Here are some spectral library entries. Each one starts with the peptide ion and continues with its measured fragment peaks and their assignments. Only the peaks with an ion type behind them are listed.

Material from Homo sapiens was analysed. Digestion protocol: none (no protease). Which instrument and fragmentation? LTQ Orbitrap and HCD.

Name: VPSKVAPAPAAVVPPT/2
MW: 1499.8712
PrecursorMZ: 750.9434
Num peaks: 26
195.112 26 int PP
197.127 18 b2
217.117 169 y2
240.132 12 int APA
296.159 17 y3-H2O
313.187 11 int PSK
314.169 999 y3
339.201 16 int VAPA
412.252 16 b4
413.237 35 y4
438.270 22 int PAAVV
459.772 41 b10++
495.290 104 b11++
507.291 24 int PAPAAV
511.322 27 b5
544.824 42 b12++
582.357 73 b6
594.355 17 b13++
847.498 16 b9
918.533 19 b10
989.579 62 b11
1060.658 15 a12
1088.639 156 b12
1159.711 49 a13
1169.697 15 b13-H2O
1187.709 447 b13
Assignment confidence: 99%

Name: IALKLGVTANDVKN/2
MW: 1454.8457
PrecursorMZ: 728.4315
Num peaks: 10
185.127 610 b2
261.155 810 y2
539.388 394 b5
579.828 326 y11++
719.918 418 precursor-NH3++
761.374 513 y7
917.463 784 y9
1030.550 999 y10
1096.630 580 b11
1158.634 461 y11
Assignment confidence: 99%

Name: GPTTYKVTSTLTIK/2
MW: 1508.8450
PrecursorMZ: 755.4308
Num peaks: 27
127.086 313 a2
129.102 987 y1-H2O
136.075 181 imm(Y)
147.112 579 y1
155.081 319 b2
256.128 291 b3
260.195 429 y2
339.165 511 b4-H2O
361.242 300 y3
502.229 253 b5-H2O
518.770 205 b10++
662.402 261 y6
726.918 216 y13++
746.421 447 precursor-H2O++
746.917 489 precursor-NH3++
747.403 476 b7
763.452 590 y7
862.523 999 y8
990.616 911 y9
1036.528 196 b10
1131.599 207 b11-H2O
1149.604 186 b11
1153.683 599 y10
1250.657 507 b12
1254.721 274 y11
1255.739 298 y11 13C
1355.774 241 y12
Assignment confidence: 99%

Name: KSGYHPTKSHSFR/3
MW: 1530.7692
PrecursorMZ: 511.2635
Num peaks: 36
110.071 138 imm(H)
175.118 48 y1
199.107 43 b2-NH3
273.642 59 y4++
317.158 57 y5++
358.149 56 int GYH
377.185 28 b7-H2O++
381.205 40 y6++
409.217 67 y3
431.728 33 y7++
445.181 147 int SGYH
468.563 30 y12+++
471.249 47 y8-H2O++
480.253 308 y8++
505.258 152 precursor-H2O+++
505.586 597 precursor-NH3+++
539.777 69 y9-H2O++
545.281 43 a5
546.276 114 y4
548.783 148 y9++
555.264 40 b5-H2O
556.248 54 b5-NH3
573.274 174 b5
615.294 24 y5-H2O
630.314 25 y10++
633.307 198 y5
649.822 26 y11-H2O++
658.825 161 y11++
693.337 110 y12-H2O++
702.341 999 y12++
761.400 159 y6
771.379 24 b7
862.448 103 y7
899.469 30 b8
941.489 33 y8-H2O
959.501 471 y8
Assignment confidence: 99%